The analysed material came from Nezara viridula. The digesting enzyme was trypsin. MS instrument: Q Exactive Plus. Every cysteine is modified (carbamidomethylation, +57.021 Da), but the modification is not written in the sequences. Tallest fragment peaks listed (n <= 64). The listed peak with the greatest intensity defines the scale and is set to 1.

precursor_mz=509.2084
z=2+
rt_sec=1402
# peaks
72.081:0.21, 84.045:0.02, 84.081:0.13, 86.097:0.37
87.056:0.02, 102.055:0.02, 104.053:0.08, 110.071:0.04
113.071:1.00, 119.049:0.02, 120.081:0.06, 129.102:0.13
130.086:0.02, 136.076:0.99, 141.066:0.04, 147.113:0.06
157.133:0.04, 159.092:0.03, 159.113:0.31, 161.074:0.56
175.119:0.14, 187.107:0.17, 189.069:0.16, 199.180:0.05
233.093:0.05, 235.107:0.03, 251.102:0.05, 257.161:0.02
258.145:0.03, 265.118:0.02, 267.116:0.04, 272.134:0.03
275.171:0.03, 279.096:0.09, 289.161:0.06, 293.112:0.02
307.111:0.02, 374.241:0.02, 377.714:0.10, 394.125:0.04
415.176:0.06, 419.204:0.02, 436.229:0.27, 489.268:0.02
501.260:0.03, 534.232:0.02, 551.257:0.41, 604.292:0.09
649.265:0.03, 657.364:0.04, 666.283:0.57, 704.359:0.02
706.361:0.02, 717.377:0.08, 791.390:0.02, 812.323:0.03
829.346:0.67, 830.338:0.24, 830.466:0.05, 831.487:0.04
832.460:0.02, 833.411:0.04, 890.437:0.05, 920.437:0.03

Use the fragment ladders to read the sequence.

At charge 2+, a precursor m/z of 509.2084 gives a neutral mass of 1016.402 Da.

y ladder, starting at 19.018 for water plus a proton, read from the C-terminus:
y1 175.119: +156.101 = R
y2 289.161: +114.042 = N
y3 436.229: +147.068 = F
y4 551.257: +115.028 = D
y5 666.283: +115.026 = D
y6 829.346: +163.063 = Y
Subtracting the last y ion from MH+: 188.06 = a gap that could be G + M, or S + T

Together the steps give {188.06}YDDFNR, with each open stretch written as its mass.

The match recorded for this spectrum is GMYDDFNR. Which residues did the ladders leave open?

The gap of 188.06 is GM, calculated 188.062.
Total: 1016.402 Da calculated, 1016.402 Da from the precursor.

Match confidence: 0.99
What each peak is:
m/z 87.056: imm. N
m/z 104.053: imm. M
m/z 120.081: imm. F
m/z 136.076: imm. Y
m/z 161.074: a2
m/z 175.119: y1
m/z 189.069: b2
m/z 251.102: int(YD-28)
m/z 272.134: y2-17
m/z 279.096: int(YD)
m/z 289.161: y2
m/z 394.125: int(YDD)
m/z 415.176: y6^2+
m/z 419.204: y3-17
m/z 436.229: y3
m/z 534.232: y4-17
m/z 551.257: y4
m/z 666.283: y5
m/z 812.323: y6-17
m/z 829.346: y6